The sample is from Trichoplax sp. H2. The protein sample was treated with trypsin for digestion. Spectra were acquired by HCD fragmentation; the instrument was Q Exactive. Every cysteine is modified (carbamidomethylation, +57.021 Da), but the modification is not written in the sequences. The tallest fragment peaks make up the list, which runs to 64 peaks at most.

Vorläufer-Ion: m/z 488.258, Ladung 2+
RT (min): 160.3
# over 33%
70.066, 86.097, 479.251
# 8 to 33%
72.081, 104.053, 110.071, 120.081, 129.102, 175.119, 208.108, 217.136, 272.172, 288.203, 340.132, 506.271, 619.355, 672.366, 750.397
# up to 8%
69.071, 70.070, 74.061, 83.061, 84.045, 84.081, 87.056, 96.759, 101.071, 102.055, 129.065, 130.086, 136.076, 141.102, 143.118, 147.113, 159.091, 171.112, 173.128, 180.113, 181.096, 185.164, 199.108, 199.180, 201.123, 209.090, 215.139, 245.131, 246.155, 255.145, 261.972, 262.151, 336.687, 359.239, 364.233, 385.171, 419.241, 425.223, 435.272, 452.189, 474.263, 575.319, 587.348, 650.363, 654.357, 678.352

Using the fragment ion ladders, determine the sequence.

The neutral mass of the precursor (m/z 488.258, 2+) is 974.501 Da.

y-ion series, C-terminus onward, starting at 19.018 (water plus a proton):
y1 175.119: +156.101 = R
y2 272.172: +97.053 = P
y3 419.241: +147.069 = F
y4 506.271: +87.030 = S
y5 619.355: +113.084 = L/I
y6 750.397: +131.042 = M
The last y ion falls 225.11 short of MH+, which corresponds to possibly P + Q (order not shown)

What the steps support is {225.11}MLSFPR; they leave the rest open. Read L as L or I.

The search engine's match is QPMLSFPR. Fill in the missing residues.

- QP: calculated 225.111, observed 225.11
Calculated mass 974.501 Da; observed 974.501 Da.

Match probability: 0.99
Fragment assignments:
70.07 → immonium P
84.05 → immonium Q-NH3
86.10 → immonium L/I
101.07 → a1+
104.05 → immonium M
120.08 → immonium F
173.13 → int LS-CO
175.12 → y1+
201.12 → int LS
208.11 → b2-H2O+
209.09 → b2-NH3+
217.14 → int ML-CO
245.13 → int ML
255.15 → y2-NH3+
272.17 → y2+
340.13 → b3-NH3+
419.24 → y3+
479.25 → precursor-H2O++
506.27 → y4+
619.36 → y5+
750.40 → y6+